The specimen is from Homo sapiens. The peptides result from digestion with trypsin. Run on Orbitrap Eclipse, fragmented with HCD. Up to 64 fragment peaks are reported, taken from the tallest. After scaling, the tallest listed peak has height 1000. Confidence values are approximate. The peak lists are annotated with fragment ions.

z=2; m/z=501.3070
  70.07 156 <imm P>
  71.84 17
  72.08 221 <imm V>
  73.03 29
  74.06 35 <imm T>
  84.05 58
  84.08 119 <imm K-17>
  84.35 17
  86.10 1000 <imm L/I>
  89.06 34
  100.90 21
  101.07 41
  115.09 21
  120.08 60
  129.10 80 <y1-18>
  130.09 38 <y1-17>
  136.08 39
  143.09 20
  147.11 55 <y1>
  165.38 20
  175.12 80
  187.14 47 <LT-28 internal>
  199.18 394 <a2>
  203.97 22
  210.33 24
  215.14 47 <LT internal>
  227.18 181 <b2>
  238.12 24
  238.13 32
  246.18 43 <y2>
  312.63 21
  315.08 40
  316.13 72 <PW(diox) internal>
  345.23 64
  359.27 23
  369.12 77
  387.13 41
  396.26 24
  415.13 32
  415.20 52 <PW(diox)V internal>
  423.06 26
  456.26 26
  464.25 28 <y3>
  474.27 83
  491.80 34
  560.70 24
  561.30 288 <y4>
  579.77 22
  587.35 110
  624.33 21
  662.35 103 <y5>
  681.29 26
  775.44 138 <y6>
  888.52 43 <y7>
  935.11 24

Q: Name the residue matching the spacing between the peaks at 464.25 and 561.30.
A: Observed 97.05, residue mass 97.05, matched to proline (P).

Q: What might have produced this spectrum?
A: LLLTPW(diox)VK
Reliability: 90%

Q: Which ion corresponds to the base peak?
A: For m/z 86.10, the assignment is imm L/I: the immonium ion of leucine or isoleucine.

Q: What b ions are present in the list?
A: b2.

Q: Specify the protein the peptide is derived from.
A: Eukaryotic translation initiation factor 3 subunit A (EIF3A, Q14152), residues 144 to 151.